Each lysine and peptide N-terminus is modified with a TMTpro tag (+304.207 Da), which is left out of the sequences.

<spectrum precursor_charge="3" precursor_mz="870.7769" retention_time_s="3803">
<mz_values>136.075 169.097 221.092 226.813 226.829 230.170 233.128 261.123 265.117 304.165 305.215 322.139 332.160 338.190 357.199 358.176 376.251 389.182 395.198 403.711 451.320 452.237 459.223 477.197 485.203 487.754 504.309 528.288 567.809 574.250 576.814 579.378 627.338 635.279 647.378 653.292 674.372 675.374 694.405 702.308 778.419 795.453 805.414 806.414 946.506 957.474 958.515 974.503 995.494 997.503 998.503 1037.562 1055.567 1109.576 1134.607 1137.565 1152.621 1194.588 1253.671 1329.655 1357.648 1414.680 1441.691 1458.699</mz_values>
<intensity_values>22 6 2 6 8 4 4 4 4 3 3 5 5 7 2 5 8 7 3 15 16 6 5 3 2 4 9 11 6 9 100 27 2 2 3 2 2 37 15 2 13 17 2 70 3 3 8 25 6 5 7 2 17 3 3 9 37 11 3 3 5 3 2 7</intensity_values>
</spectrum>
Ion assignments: 136.08 imm. Y; 169.10 PA internal; 221.09 YG internal; 233.13 PY-28 internal; 261.12 PY internal; 265.12 YT internal; 305.22 cleaved tag; 322.14 GYT internal; 332.16 PAY internal; 358.18 PPY internal; 376.25 b1; 389.18 PAYG internal; 451.32 y1; 459.22 YTPP internal; 477.20 PYTD internal; 485.20 YGYT internal; 504.31 b2; 528.29 y7^2+; 567.81 y8-18^2+; 574.25 PPYTD internal; 576.81 y8^2+; 579.38 y3; 627.34 y9^2+; 647.38 a4; 653.29 PAYGYT internal; 675.37 b4; 694.41 y4; 778.42 y5-17; 795.45 y5; 806.41 b5; 946.51 a7; 957.47 b7-17; 958.52 y6; 974.50 b7; 1037.56 y7-18; 1055.57 y7; 1109.58 a8; 1134.61 y8-18; 1137.57 b8; 1152.62 y8; 1194.59 b9; 1253.67 y9; 1329.66 a10; 1357.65 b10; 1458.70 b11
Proposed peptides:
- AQGNMPAYGYTPPYTDGAK - confident
Formula: C105[13C]14H178N24[15N]4O35S | Monoisotopic mass: 2609.3081 Da | Precursor error: +0.3 ppm | Explained intensity: 86% | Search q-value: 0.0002 | Residues whose order the peaks leave open: G3-N4, P6-A7, G17-A18

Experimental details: The digesting enzyme was trypsin. Which instrument? Orbitrap Fusion Lumos.